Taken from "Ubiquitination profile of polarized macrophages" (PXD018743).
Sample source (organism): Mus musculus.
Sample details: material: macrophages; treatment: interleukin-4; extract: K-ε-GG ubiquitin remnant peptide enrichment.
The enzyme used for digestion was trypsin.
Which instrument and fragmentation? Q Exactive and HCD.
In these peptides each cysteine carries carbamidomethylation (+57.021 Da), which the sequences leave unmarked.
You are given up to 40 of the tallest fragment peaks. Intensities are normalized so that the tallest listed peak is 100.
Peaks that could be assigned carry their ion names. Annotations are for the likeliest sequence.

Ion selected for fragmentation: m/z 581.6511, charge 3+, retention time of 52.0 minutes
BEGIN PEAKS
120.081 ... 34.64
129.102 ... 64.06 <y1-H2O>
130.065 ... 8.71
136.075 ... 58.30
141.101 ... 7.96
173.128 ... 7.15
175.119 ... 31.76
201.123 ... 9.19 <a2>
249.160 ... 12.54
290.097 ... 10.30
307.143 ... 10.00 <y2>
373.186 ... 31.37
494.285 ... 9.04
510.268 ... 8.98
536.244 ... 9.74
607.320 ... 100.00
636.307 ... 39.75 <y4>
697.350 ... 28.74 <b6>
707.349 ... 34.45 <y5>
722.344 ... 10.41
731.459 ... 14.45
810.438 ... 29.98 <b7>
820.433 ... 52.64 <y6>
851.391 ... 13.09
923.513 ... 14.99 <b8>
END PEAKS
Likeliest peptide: DLKPENLLLASK[+114.0429]CK (high, 90%)
Modifications: a diglycine remnant of ubiquitin on K12 | Explained intensity: 44% | Bond coverage: 6 of 13 | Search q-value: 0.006 | Neutral mass: 1741.931 Da | Residues the ladder does not order: D1-N6, S11-K12, C13-K14